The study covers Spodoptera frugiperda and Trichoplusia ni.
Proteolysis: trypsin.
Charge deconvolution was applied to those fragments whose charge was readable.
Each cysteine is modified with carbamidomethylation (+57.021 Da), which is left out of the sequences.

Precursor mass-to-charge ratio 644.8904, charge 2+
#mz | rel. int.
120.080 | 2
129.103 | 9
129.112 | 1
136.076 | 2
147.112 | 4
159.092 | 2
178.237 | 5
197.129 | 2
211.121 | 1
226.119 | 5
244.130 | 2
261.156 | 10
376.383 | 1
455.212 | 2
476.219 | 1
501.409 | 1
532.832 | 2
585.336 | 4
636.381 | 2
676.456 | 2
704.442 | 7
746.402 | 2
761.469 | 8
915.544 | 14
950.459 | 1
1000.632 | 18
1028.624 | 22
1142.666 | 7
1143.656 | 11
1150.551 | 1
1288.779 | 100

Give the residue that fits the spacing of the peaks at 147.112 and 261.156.
The interval measures 114.044 and matches asparagine (N), residue mass 114.043.

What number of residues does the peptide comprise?
The peptide has 12 residues.

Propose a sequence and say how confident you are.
{"[-17.0265]-QIPRLLGPGLNK": "confident"}

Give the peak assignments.
129.103 [y1-H2O], 147.112 [y1], 197.129 [a2], 244.130 [y2-NH3], 261.156 [y2], 532.832 [y10²⁺], 585.336 [y6], 636.381 [precursor-NH3²⁺], 704.442 [b6], 761.469 [b7], 915.544 [b9], 1000.632 [a10], 1028.624 [b10], 1142.666 [b11], 1288.779 [precursor]

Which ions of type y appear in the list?
y1, y2, y6 and y10.

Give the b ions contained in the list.
b6, b7, b9, b10 and b11.

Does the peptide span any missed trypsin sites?
1: after R4.

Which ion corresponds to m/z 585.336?
At m/z 585.336: y6, corresponding to the last 6 residues (GPGLNK), charge 1+.